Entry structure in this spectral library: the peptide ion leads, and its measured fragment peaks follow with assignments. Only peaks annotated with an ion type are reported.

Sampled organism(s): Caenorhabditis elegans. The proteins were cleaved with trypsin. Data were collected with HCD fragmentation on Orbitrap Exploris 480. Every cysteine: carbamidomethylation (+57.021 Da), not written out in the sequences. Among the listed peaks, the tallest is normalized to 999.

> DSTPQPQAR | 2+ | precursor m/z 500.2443
mass_to_charge: 171.1119 | i: 93 | ann: internal TP-CO
mass_to_charge: 175.0704 | i: 66 | ann: a2
mass_to_charge: 175.1183 | i: 132 | ann: y1
mass_to_charge: 181.0961 | i: 60 | ann: internal TP-H2O
mass_to_charge: 185.0536 | i: 58 | ann: b2-H2O
mass_to_charge: 198.1224 | i: 187 | ann: internal PQ-CO
mass_to_charge: 199.1063 | i: 264 | ann: internal TP
mass_to_charge: 203.0661 | i: 50 | ann: b2
mass_to_charge: 226.1171 | i: 551 | ann: internal PQ
mass_to_charge: 236.1363 | i: 41 | ann: y4 2+
mass_to_charge: 286.1016 | i: 252 | ann: b3-H2O
mass_to_charge: 340.1793 | i: 80 | ann: y6-NH3 2+
mass_to_charge: 348.6912 | i: 544 | ann: y6 2+
mass_to_charge: 390.2090 | i: 282 | ann: y7-H2O 2+
mass_to_charge: 399.2161 | i: 63 | ann: y7 2+
mass_to_charge: 454.2393 | i: 43 | ann: y4-NH3
mass_to_charge: 471.2635 | i: 985 | ann: y4
mass_to_charge: 582.2959 | i: 38 | ann: y5-NH3
mass_to_charge: 599.3231 | i: 104 | ann: y5
mass_to_charge: 696.3741 | i: 999 | ann: y6
mass_to_charge: 797.4218 | i: 59 | ann: y7
Estimated confidence: 0.99

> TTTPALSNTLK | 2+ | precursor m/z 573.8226
mass_to_charge: 129.1016 | i: 106 | ann: y1-H2O
mass_to_charge: 130.0856 | i: 150 | ann: y1-NH3
mass_to_charge: 141.1011 | i: 68 | ann: internal PA-CO
mass_to_charge: 147.1121 | i: 96 | ann: y1
mass_to_charge: 169.0958 | i: 77 | ann: internal PA
mass_to_charge: 171.1118 | i: 69 | ann: internal TP-CO
mass_to_charge: 175.1049 | i: 164 | ann: a2
mass_to_charge: 181.0969 | i: 39 | ann: internal TP-H2O
mass_to_charge: 185.0912 | i: 546 | ann: b2-H2O
mass_to_charge: 199.1064 | i: 42 | ann: internal TP
mass_to_charge: 203.1009 | i: 177 | ann: b2
mass_to_charge: 252.1340 | i: 32 | ann: internal TPA-H2O
mass_to_charge: 270.1429 | i: 35 | ann: internal TPA
mass_to_charge: 286.1382 | i: 306 | ann: b3-H2O
mass_to_charge: 422.2483 | i: 622 | ann: y8 2+
mass_to_charge: 463.7662 | i: 206 | ann: y9-H2O 2+
mass_to_charge: 472.7730 | i: 140 | ann: y9 2+
mass_to_charge: 475.2868 | i: 36 | ann: y4
mass_to_charge: 562.3176 | i: 139 | ann: y5
mass_to_charge: 584.3005 | i: 42 | ann: internal PALSNT
mass_to_charge: 675.3978 | i: 242 | ann: y6
mass_to_charge: 746.4389 | i: 280 | ann: y7
mass_to_charge: 826.4750 | i: 33 | ann: y8-NH3
mass_to_charge: 843.4885 | i: 999 | ann: y8
mass_to_charge: 944.5347 | i: 242 | ann: y9
Estimated confidence: 0.99